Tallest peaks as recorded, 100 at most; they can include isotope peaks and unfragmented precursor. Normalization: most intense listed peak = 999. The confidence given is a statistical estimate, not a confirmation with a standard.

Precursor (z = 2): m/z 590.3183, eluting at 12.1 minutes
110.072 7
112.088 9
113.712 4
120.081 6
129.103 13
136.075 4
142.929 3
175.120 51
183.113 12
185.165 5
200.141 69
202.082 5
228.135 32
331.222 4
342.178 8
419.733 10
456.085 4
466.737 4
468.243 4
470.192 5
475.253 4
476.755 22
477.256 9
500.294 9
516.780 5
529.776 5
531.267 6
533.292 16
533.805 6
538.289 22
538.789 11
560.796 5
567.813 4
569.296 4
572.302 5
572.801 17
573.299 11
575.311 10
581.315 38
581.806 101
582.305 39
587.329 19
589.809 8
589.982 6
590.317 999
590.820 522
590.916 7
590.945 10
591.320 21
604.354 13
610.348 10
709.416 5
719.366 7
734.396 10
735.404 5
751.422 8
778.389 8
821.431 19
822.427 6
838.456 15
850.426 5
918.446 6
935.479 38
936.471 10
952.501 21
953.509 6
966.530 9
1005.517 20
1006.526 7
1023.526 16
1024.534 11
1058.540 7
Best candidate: NLNSFSSVRR
Confidence: confident
Alternatives: n/a
Precursor error: +5.4 ppm
Backbone bonds with an ion: 7 of 9
Protein: Aspartyl/glutamyl-tRNA(Asn/Gln) amidotransferase subunit B (gatB, A0A8S0WQ50)
Residues: 223-232
Precursor neutral mass: 1178.622 Da
Residues the ladder does not order: S6-V8
Peak annotations: imm(R-NH3) (112.088), imm(F) (120.081), y1 (175.120), a2 (200.141), int NS (202.082), b2 (228.135), y2 (331.222), b3 (342.178), y7^2+ (419.733), y8-NH3^2+ (468.243), y8^2+ (476.755), y8^2+ iso1 (477.256), y4-NH3 (500.294), y9^2+ (533.292), p-H2O^2+ (581.315), p-NH3^2+ (581.806), p-NH3^2+ iso1 (582.305), y5-NH3 (587.329), p^2+ (590.317), p^2+ iso1 (590.820), p^2+ iso2 (591.320), y5 (604.354), y6-NH3 (734.396), y6-NH3 iso1 (735.404), y6 (751.422), y7-NH3 (821.431), y7 (838.456), y8-NH3 (935.479), y8 (952.501), y8 iso1 (953.509), b9 (1005.517), b9 iso1 (1006.526)

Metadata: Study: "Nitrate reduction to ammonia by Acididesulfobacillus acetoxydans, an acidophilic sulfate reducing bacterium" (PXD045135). Sample from Acididesulfobacillus acetoxydans. Cells sonicated, proteins reduced, alkylated, captured by protein aggregation capture, trypsin digested, C8 cleanup; nanoLC EASY-nLC1000 C18 50 min gradient, Orbitrap Exploris 480 DDA, MaxQuant LFQ. The sample: strain: DSM 29876; material: cells; medium: anoxic basal medium with glycerol and yeast extract; time: mid-exponential phase; treatment: sulfate as electron acceptor (20 mM sulfate). Cleaved with trypsin. The instrument was Orbitrap Exploris 480, and the fragmentation method was HCD.